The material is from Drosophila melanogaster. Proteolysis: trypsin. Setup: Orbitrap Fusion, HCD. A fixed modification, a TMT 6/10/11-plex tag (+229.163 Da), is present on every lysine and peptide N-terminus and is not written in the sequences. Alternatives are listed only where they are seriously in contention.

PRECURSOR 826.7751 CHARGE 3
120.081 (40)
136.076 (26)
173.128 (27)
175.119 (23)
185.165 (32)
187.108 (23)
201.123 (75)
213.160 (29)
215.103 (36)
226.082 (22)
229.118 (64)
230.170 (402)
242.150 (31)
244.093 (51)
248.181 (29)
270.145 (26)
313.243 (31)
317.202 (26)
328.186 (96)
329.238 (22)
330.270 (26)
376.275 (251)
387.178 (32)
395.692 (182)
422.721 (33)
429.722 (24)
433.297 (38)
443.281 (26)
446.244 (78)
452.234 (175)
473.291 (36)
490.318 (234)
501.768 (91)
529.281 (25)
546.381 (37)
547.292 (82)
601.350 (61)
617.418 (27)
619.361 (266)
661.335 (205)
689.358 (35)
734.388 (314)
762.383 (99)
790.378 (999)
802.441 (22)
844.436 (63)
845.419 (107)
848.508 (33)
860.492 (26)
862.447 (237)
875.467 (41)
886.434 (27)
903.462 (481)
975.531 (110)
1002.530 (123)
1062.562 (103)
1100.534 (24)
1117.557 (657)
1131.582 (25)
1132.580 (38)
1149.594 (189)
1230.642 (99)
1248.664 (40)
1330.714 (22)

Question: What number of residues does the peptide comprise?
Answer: The peptide is 18 residues long.

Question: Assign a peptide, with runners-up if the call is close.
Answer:
* SETNELVDLVSSLQDENK, probability 90%

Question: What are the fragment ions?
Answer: SL-CO internal = 173.128 | LV-CO internal = 185.165 | VS internal = 187.108 | SL internal = 201.123 | LV internal = 213.160 | VD internal = 215.103 | NE-H2O internal = 226.082 | DL internal = 229.118 | cleaved tag = 230.170 | LQ internal = 242.150 | NE internal = 244.093 | b1 = 317.202 | LVD internal = 328.186 | y1 = 376.275 | y5-H2O 2+ = 422.721 | b2 = 446.244 | y2-NH3 = 473.291 | y2 = 490.318 | b3-H2O = 529.281 | b3 = 547.292 | y3-H2O = 601.350 | y3 = 619.361 | b4 = 661.335 | y4 = 734.388 | a5 = 762.383 | b5 = 790.378 | y5-H2O = 844.436 | y5-NH3 = 845.419 | y5 = 862.447 | a6 = 875.467 | b6-NH3 = 886.434 | b6 = 903.462 | y6 = 975.531 | b7 = 1002.530 | y7 = 1062.562 | b8-NH3 = 1100.534 | b8 = 1117.557 | y8-H2O = 1131.582 | y8 = 1149.594 | b9 = 1230.642 | y9 = 1248.664

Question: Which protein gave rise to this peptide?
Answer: RILP-like protein homolog (Rilpl, O76878), residues 113 to 130.

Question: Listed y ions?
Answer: y1, y2, y3, y4, y5, y6, y7, y8 and y9.

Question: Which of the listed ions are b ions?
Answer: b1, b2, b3, b4, b5, b6, b7, b8 and b9.